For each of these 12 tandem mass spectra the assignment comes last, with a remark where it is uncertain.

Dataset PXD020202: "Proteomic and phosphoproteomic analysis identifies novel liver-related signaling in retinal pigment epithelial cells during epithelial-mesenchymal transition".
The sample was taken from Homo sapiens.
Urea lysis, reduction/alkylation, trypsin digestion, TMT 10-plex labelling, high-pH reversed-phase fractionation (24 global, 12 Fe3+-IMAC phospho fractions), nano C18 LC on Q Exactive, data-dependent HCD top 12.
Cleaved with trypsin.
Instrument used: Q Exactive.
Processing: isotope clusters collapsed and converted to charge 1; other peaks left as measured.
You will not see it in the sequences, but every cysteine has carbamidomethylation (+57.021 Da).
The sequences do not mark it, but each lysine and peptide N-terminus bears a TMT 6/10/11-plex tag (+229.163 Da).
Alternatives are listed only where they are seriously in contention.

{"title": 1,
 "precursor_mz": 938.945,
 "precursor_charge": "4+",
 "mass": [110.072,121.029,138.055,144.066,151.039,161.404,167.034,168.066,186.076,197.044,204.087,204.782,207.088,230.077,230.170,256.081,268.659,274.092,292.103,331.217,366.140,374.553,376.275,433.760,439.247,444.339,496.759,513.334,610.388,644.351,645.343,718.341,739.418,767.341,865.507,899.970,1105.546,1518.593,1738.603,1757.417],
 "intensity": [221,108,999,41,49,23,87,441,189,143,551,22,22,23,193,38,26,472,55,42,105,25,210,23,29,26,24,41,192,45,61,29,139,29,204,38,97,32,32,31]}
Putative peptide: TPS[Phospho]ELHNDNFSLSTIAEGSHPNDDPSAPHK (40%); else none of these (60%)
Identified fragments:
110.072,H immonium
230.170,whole tag
331.217,b1
376.275,y1
513.334,y2
610.388,y3
739.418,b5-H3PO4
865.507,y6
1105.546,b8-H3PO4

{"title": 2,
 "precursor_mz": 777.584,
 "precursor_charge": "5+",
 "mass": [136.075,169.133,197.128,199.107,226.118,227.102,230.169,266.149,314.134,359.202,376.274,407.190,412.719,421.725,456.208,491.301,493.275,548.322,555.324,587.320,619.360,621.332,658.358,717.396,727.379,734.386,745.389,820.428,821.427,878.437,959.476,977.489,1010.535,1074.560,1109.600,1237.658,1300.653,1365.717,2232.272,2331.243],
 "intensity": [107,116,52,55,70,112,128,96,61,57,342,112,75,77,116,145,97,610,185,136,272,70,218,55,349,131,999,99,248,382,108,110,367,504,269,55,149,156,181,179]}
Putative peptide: VEEASPPAVQQPTDPAS[Phospho]PTVATTPEPVGSDAGDK (45%); else VEEASPPAVQQPTDPASPTVATT[Phospho]PEPVGSDAGDK (25%); else VEEASPPAVQQPT[Phospho]DPASPTVATTPEPVGSDAGDK (5%); else VEEASPPAVQQPTDPASPT[Phospho]VATTPEPVGSDAGDK (5%); else none of these (20%)
Identified fragments for the first candidate:
169.133,internal-PV-CO
197.128,internal-PV
199.107,internal-PT
226.118,internal-QP
227.102,internal-PE
230.169,whole tag
266.149,y3-NH3++
314.134,internal-PTD
376.274,y1
456.208,internal-PVGSD
491.301,y2
493.275,internal-PPAVQ
548.322,y3
587.320,b3
619.360,y4
621.332,internal-PPAVQQ
658.358,b4
717.396,a5
727.379,b5-H2O
734.386,y5
745.389,b5
878.437,y7
1010.535,b8
1074.560,y9
1109.600,b9
1237.658,b10
1300.653,y11
1365.717,b11

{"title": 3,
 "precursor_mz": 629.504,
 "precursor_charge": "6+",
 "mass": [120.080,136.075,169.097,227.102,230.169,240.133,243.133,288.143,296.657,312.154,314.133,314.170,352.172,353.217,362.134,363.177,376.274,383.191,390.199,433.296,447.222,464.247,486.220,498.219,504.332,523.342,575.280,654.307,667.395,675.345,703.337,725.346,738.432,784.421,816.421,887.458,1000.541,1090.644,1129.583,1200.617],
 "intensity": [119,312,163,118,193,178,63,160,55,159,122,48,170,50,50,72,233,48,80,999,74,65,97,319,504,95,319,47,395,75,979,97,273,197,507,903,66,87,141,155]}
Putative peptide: CGQQLAIEAPVDADLVSTVPESATPAALAYAGK (90%)
Identified fragments:
136.075,Y immonium
169.097,internal-AP
227.102,internal-PE
230.169,whole tag
240.133,internal-PAA
243.133,internal-IE
312.154,internal-PVD
314.133,internal-PES
314.170,internal-AIE
353.217,internal-PAAL
376.274,y1
383.191,internal-APVD
390.199,b1
433.296,y2
447.222,b2
486.220,internal-PESAT
498.219,internal-PVDAD
504.332,y3
575.280,b3
667.395,y4
675.345,a4
703.337,b4
738.432,y5
816.421,b5
887.458,b6
1000.541,b7
1090.644,y9
1129.583,b8
1200.617,b9

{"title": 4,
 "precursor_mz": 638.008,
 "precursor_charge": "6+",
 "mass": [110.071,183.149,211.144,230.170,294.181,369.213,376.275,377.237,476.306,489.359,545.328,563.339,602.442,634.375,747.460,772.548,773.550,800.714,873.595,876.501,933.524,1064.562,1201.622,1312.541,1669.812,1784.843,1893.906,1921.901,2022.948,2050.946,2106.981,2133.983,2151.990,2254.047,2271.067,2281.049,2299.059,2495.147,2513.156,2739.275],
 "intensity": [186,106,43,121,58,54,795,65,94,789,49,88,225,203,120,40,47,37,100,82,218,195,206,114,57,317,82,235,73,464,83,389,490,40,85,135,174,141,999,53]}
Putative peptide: FVSAIEGMHPNQEDHETFVDINPLTGIILK (99%)
Identified fragments:
110.071,H immonium
183.149,internal-PL-CO
211.144,internal-PL
230.170,whole tag
369.213,internal-PLTG
376.275,y1
377.237,b1
476.306,b2
489.359,y2
545.328,b3-H2O
563.339,b3
602.442,y3
634.375,b4
747.460,b5
772.548,y5
873.595,y6
876.501,b6
933.524,b7
1064.562,b8
1201.622,b9
1669.812,b13
1784.843,b14
1893.906,a15
1921.901,b15
2022.948,a16
2050.946,b16
2133.983,b17-H2O
2151.990,b17
2271.067,a18
2281.049,b18-H2O
2299.059,b18
2495.147,b20-H2O
2513.156,b20

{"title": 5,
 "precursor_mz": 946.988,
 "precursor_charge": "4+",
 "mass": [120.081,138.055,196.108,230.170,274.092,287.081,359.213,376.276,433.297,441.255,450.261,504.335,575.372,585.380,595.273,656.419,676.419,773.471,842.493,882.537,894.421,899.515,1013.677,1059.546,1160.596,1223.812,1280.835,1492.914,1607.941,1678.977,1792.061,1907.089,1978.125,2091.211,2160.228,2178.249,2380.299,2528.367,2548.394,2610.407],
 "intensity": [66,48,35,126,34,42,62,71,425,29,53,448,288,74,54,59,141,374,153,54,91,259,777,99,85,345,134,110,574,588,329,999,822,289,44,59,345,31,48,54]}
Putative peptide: ELLAKPIGPDDAIDALSSDFTCGS[Phospho]PTAAGK (99%)
Identified fragments:
120.081,F immonium
230.170,whole tag
359.213,b1
376.276,y1
433.297,y2
450.261,y8-H3PO4++
504.335,y3
575.372,y4
585.380,b3
595.273,internal-PIGPDD
656.419,b4
676.419,y5
773.471,y6
842.493,y7-H3PO4
899.515,y8-H3PO4
1013.677,b5
1059.546,y9-H3PO4
1160.596,y10-H3PO4
1223.812,b7
1280.835,b8
1492.914,b10
1607.941,b11
1678.977,b12
1792.061,b13
1907.089,b14
1978.125,b15
2091.211,b16
2160.228,b17-H2O
2178.249,b17
2380.299,b19
2610.407,b21-H2O

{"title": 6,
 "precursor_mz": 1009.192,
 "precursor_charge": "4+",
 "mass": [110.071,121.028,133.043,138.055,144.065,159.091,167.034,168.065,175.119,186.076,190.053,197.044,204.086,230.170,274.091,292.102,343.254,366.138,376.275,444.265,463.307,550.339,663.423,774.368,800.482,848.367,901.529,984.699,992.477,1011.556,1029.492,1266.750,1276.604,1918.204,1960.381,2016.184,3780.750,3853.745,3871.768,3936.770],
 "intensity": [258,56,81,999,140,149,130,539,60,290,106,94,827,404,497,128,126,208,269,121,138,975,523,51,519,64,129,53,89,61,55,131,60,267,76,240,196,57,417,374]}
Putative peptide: IALES[Phospho]EGRPEEQM[Oxidation]ESDNCSGGDDDWTHLSSK (40%); else IALESEGRPEEQM[Oxidation]ES[Phospho]DNCSGGDDDWTHLSSK (10%); else IALESEGRPEEQM[Oxidation]ESDNCS[Phospho]GGDDDWTHLSSK (10%); else none of these (40%)
Identified fragments for the first candidate:
110.071,H immonium
133.043,C(cam) immonium
159.091,W immonium
230.170,whole tag
343.254,b1
376.275,y1
463.307,y2
550.339,y3
663.423,y4
800.482,y5
901.529,y6
984.699,precursor-H3PO4++++

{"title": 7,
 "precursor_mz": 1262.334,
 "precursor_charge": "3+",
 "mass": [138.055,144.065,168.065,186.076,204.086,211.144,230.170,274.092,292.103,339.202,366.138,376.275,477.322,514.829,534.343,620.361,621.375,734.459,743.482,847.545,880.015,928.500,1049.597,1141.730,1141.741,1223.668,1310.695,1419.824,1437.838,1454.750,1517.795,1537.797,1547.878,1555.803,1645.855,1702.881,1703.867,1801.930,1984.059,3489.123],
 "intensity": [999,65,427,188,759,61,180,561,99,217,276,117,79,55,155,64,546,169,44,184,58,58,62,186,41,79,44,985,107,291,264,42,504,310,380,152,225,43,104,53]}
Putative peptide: SKS[Phospho]ATLLYDQPLQVFTGSSSSSDLISGTK (45%); else S[Phospho]KSATLLYDQPLQVFTGSSSSSDLISGTK (25%); else SKSAT[Phospho]LLYDQPLQVFTGSSSSSDLISGTK (25%)
Identified fragments for the first candidate:
211.144,internal-PL
230.170,whole tag
339.202,internal-QPL
376.275,y1
477.322,y2
514.829,b6-H3PO4++
534.343,y3
620.361,b7++
621.375,y4
734.459,y5
743.482,b3-H3PO4
847.545,y6
928.500,b12++
1049.597,y8
1141.730,b7-H3PO4
1223.668,y10
1310.695,y11
1419.824,b9-H3PO4
1454.750,y13
1517.795,b9
1537.797,y14-H2O
1547.878,b10-H3PO4
1555.803,y14
1645.855,b10
1702.881,y15
1801.930,y16
1984.059,b13

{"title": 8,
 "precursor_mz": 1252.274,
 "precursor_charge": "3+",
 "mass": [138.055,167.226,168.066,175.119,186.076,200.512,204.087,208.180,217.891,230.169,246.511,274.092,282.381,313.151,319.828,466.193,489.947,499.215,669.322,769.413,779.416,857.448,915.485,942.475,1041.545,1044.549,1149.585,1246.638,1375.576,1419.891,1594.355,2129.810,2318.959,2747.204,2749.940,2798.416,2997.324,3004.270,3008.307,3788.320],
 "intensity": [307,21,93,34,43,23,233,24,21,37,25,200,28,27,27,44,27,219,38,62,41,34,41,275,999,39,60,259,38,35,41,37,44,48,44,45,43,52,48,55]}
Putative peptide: SYIEGYVPSQADVAVFEAVSS[Phospho]PPPADLCHALR (50%); else SYIEGYVPSQADVAVFEAVS[Phospho]SPPPADLCHALR (5%); else SYIEGYVPS[Phospho]QADVAVFEAVSSPPPADLCHALR (5%); else none of these (40%)
Identified fragments for the first candidate:
175.119,y1
230.169,whole tag
313.151,internal-PSQ
499.215,internal-PSQAD
769.413,y6
779.416,b5
942.475,b6
1041.545,b7
1149.585,y10
1246.638,y11

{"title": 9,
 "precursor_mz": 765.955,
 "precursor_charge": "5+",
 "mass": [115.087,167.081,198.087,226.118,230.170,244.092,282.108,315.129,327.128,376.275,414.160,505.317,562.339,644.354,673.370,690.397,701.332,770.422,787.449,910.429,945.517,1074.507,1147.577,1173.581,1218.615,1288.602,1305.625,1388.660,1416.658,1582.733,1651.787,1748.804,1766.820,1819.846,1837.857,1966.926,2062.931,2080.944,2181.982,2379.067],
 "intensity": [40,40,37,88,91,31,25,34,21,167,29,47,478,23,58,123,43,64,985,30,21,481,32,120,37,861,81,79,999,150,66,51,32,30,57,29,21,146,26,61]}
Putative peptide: REESPMDVDQPS[Phospho]PSAQDTQSIASDGTPQGEK (90%); else REESPMDVDQPSPS[Phospho]AQDTQSIASDGTPQGEK (5%)
Identified fragments for the first candidate:
226.118,internal-QP
230.170,whole tag
244.092,internal-DQ
315.129,internal-AQD
376.275,y1
505.317,y2
562.339,y3
644.354,b3
673.370,y4-NH3
690.397,y4
770.422,y5-NH3
787.449,y5
945.517,y7
1074.507,b7
1147.577,y9
1173.581,b8
1218.615,y10
1288.602,b9
1388.660,a10
1416.658,b10
1582.733,b12-H3PO4
1766.820,b14-H3PO4
1837.857,b15-H3PO4
2080.944,b17-H3PO4
2181.982,b18-H3PO4

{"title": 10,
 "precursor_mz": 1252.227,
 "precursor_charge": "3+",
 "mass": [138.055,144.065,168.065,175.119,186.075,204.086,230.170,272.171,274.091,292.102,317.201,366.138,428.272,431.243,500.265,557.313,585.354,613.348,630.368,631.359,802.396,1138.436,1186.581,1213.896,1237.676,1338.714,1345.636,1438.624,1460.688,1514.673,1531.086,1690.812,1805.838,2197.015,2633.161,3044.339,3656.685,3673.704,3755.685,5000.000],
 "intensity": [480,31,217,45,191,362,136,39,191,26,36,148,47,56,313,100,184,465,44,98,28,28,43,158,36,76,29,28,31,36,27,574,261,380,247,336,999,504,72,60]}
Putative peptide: SNS[Phospho]IPAQDSSFDLYDDSQLCGSATSLEERPR (85%); else SNSIPAQDS[Phospho]SFDLYDDSQLCGSATSLEERPR (10%)
Identified fragments for the first candidate:
175.119,y1
230.170,whole tag
272.171,y2
317.201,b1
428.272,y3
431.243,b2
500.265,b3-H3PO4
557.313,y4
613.348,b4-H3PO4
802.396,y14++
1438.624,y25++
1460.688,b12-H3PO4
1690.812,y15
1805.838,y16
2197.015,y19
2633.161,y23
3044.339,y27

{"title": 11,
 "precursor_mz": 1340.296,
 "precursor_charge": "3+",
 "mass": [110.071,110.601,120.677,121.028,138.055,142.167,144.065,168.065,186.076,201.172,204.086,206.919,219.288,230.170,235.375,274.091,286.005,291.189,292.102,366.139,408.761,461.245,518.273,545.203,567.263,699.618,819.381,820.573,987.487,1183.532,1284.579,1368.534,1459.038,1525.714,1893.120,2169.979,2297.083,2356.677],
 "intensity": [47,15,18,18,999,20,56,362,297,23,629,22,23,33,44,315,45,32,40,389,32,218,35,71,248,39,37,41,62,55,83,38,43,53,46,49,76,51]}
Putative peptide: STST[Phospho]PNVHMVSTTAPMDSNLIQLTGQSFSTDAAGSR (25%); else S[Phospho]TSTPNVHMVSTTAPMDSNLIQLTGQSFSTDAAGSR (20%); else STS[Phospho]TPNVHMVSTTAPMDSNLIQLTGQSFSTDAAGSR (5%); else ST[Phospho]STPNVHMVSTTAPMDSNLIQLTGQSFSTDAAGSR (5%); else none of these (45%)
Identified fragments for the first candidate:
110.071,H immonium
230.170,whole tag
461.245,y5
518.273,b8-H3PO4++
567.263,b8++
1183.532,y12
1284.579,y13
1525.714,y15

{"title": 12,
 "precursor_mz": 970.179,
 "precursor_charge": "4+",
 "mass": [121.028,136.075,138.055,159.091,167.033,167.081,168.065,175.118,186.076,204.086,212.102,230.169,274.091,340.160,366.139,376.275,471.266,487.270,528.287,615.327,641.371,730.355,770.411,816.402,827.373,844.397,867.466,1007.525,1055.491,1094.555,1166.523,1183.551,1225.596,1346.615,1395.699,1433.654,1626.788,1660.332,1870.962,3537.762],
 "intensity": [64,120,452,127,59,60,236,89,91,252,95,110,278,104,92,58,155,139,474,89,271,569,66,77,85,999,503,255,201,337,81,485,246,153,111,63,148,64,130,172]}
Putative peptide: GAEQDNPNQYSWGENYAGSSGLMSAS[Phospho]PELGPAQR (98%)
Identified fragments:
136.075,Y immonium
159.091,W immonium
175.118,y1
212.102,internal-NP
230.169,whole tag
340.160,internal-PNQ
471.266,y4
487.270,b3
528.287,y5
615.327,b4
641.371,y6
730.355,b5
770.411,y7
816.402,a6
827.373,b6-NH3
844.397,b6
867.466,y8
1007.525,y10-H3PO4
1055.491,b8
1094.555,y11-H3PO4
1166.523,b9-NH3
1183.551,b9
1225.596,y12-H3PO4
1346.615,b10
1395.699,y14-H3PO4
1433.654,b11
1626.788,y17-H3PO4